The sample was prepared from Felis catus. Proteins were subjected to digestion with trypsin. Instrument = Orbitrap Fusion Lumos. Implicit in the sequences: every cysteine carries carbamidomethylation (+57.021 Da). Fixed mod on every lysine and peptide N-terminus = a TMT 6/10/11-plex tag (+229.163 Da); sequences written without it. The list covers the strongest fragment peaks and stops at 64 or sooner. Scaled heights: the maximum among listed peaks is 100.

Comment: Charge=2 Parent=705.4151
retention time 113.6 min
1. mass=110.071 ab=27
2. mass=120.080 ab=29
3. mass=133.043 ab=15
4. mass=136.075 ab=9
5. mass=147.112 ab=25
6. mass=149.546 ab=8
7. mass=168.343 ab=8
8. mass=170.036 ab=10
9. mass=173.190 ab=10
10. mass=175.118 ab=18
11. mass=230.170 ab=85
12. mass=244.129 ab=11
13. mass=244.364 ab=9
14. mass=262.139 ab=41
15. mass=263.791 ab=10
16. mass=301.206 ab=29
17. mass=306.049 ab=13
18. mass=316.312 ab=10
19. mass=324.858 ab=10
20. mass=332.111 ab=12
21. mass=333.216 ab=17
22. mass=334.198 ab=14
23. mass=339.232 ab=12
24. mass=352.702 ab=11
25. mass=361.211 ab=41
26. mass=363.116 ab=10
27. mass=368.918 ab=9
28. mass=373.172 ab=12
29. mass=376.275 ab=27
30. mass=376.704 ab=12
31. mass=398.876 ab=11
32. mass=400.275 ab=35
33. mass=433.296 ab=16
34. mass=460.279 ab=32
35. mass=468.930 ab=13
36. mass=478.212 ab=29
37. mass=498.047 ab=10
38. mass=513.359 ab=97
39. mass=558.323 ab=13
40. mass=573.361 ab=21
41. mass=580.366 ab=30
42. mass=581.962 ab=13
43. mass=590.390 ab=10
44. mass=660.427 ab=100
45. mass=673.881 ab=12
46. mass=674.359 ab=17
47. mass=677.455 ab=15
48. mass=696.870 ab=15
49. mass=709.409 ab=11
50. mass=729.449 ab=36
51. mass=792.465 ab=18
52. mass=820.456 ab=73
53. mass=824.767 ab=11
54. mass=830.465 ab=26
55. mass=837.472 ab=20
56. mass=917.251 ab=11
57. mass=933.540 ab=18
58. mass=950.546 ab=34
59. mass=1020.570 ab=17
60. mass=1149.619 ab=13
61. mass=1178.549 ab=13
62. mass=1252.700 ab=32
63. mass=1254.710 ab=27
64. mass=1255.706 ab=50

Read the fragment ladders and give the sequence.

Precursor at m/z 705.4151 and 2+, hence neutral mass 1408.816 Da.

Reading from the C-terminal end, the y series starts at water plus a proton (19.018):
y1 376.275: +357.257 = K(+229.16)
y2 433.296: +57.021 = G
y3 580.366: +147.070 = F
y4 709.409: +129.043 = E
y5 837.472: +128.063 = Q
y6 950.546: +113.074 = L/I
Intact peptide (MH+) less the final y ion: 459.28 = possibly M + V, after taking off the terminal +229.16 (order not shown)

From the N-terminus, the b series, with one proton (1.007) as its origin:
b1 361.211: +360.204 = M with the terminal +229.16
b2 460.279: +99.068 = V
b3 573.361: +113.082 = L/I
b5 830.465: +257.104 = possibly A + W, or E + Q (order not shown)
From: last b ion; to: whole peptide (MH+ - H2O); difference: 561.35 = a stretch that the mass alone does not identify

Match: MVLQEFGK, calculated mass 1408.815 Da. The steps do not tell L from I, so the letters chosen there are not shown by the ladders.

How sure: secure, 99%
Peak assignments: Imm-F at 120.08, intact tag at 230.17, a1+ at 333.22, b1+ at 361.21, y1+ at 376.28, y2+ at 433.30, b2+ at 460.28, b3+ at 573.36, y3+ at 580.37, y4+ at 709.41, b5+ at 830.47, y5+ at 837.47, y6+ at 950.55